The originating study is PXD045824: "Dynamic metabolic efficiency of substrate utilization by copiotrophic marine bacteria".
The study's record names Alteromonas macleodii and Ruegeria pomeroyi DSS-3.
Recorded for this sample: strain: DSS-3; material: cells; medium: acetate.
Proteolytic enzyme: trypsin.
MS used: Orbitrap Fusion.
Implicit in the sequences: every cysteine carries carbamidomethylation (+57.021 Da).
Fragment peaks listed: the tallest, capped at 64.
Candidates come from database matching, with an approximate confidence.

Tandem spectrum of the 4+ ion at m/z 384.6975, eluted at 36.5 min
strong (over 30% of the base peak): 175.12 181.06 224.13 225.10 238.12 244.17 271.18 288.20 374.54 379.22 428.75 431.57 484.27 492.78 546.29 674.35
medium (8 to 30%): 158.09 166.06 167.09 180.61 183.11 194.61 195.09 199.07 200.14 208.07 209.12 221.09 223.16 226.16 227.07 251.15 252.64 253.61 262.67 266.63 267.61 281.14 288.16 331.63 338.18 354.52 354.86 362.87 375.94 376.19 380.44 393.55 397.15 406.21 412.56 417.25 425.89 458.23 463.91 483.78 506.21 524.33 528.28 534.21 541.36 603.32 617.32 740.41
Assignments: [(175.12, "y1 +R"), (541.36, "y4 +PLR"), (271.18, "y4++"), (379.22, "y6++ +SE"), (428.75, "y7++ +V"), (492.78, "y8++ +Q"), (374.54, "y9+++ +H"), (393.55, "y10+++ +G"), (412.56, "y11+++ +G"), (431.57, "y12+++ +G"), (158.09, "y1-NH3"), (524.33, "y4-NH3"), (262.67, "y4-NH3++"), (740.41, "y6-NH3"), (483.78, "y8-H2O++"), (484.27, "y8-NH3++"), (227.07, "b2-NH3"), (397.15, "b5-H2O"), (534.21, "b6-H2O"), (267.61, "b6-H2O++"), (331.63, "b7-H2O++"), (380.44, "p-NH3++++"), (167.09, "GH-CO internal"), (195.09, "GH internal")]
Hits:
  QDGGGHQVSEPLRR	99%
Mods: none; Precursor mass error: +0.5 ppm; Matched intensity: 47%; Bonds covered: 9 of 13; Source protein: DNA topoisomerase 4 subunit A (parC, Q5LVH5); Organism: Ruegeria pomeroyi; Neutral mass: 1534.761 Da
Likely also present: SHLHGAEELR, 3+, precursor 383.53. Ions: b2 225.10, y2 288.20, b3 338.18, y3 417.25, y4 546.29, y5 617.32, y6 674.35